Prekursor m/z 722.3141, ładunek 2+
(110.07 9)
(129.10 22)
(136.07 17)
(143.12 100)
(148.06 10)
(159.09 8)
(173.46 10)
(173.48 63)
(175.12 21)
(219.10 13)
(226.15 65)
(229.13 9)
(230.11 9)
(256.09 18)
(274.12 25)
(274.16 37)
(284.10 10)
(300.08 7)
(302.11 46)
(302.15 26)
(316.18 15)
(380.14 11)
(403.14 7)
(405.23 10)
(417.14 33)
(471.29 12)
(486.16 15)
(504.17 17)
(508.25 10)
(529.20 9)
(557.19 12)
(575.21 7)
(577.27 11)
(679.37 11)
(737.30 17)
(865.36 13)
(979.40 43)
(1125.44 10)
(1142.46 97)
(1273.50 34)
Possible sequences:
* (cam)-IMYNQC(cam)GDVMR, 80%
Peak assignments: 136.07 = Y immonium, 143.12 = a1+, 175.12 = y1+, 274.16 = a2+, 302.15 = b2+, 405.23 = y3+, 577.27 = y5+, 737.30 = y6+, 865.36 = y7+, 979.40 = y8+, 1125.44 = y9-NH3+, 1142.46 = y9+, 1273.50 = y10+

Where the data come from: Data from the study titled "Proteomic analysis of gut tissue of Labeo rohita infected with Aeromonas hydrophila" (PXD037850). Sample organism: Labeo rohita. The sample: material: intestine tissue; treatment: vehicle (PBS injection); time: 48 hours post infection. The peptides result from digestion with trypsin. The mass spectrometer used was Orbitrap Fusion, with HCD as the fragmentation method.